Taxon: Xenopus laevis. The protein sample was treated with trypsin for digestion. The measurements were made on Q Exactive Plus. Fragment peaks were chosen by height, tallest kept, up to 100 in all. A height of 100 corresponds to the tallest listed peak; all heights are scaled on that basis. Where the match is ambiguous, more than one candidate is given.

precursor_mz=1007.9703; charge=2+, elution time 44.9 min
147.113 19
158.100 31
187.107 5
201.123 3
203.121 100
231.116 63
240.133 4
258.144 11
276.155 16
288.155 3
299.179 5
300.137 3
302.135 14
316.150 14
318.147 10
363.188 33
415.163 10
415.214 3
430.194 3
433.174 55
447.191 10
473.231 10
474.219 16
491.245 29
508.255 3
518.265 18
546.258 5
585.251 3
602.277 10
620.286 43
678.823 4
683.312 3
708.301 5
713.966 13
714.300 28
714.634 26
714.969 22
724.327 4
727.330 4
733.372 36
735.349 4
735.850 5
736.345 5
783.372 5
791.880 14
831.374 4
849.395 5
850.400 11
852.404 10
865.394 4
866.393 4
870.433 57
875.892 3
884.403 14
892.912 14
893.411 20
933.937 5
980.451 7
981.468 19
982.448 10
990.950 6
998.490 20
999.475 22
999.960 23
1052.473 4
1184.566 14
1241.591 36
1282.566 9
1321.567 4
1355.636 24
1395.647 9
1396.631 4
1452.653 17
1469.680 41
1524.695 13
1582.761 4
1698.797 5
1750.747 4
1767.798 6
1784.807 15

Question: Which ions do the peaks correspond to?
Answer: 147.113 y1 | 187.107 internal-VS | 203.121 a2 | 231.116 b2 | 258.144 y2-H2O | 276.155 y2 | 300.137 b3-H2O | 302.135 internal-VSD | 316.150 internal-SDI | 318.147 b3 | 363.188 y3 | 415.163 b4-H2O | 430.194 internal-SDIN | 433.174 b4 | 473.231 y4-H2O | 474.219 y4-NH3 | 491.245 y4 | 508.255 internal-QHLE | 518.265 a5 | 546.258 b5 | 602.277 y5-H2O | 620.286 y5 | 733.372 y6 | 735.349 y12++ | 735.850 y12++ 13C | 736.345 y12++ 13C2 | 783.372 y13-NH3++ | 791.880 y13++ | 831.374 b8 | 849.395 y14++ | 870.433 y7 | 884.403 y15-NH3++ | 892.912 y15++ | 893.411 y15++ 13C | 933.937 y16-NH3++ | 981.468 y8-NH3 | 998.490 y8 | 1184.566 y9 | 1241.591 y10 | 1282.566 b11 | 1355.636 y11 | 1395.647 b12 | 1452.653 y12-NH3 | 1469.680 y12 | 1524.695 b13 | 1582.761 y13 | 1767.798 y15-NH3 | 1784.807 y15

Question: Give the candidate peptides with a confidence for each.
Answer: MVSDINNGWQHLEQSEK
ID confidence: near certain, 99%

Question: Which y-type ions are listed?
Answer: y1, y2, y3, y4, y5, y6, y7, y8, y9, y10, y11, y12, y13, y14 and y15.

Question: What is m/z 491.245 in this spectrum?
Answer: m/z 491.245 is due to y4, that is, the last 4 residues (QSEK), charge 1+.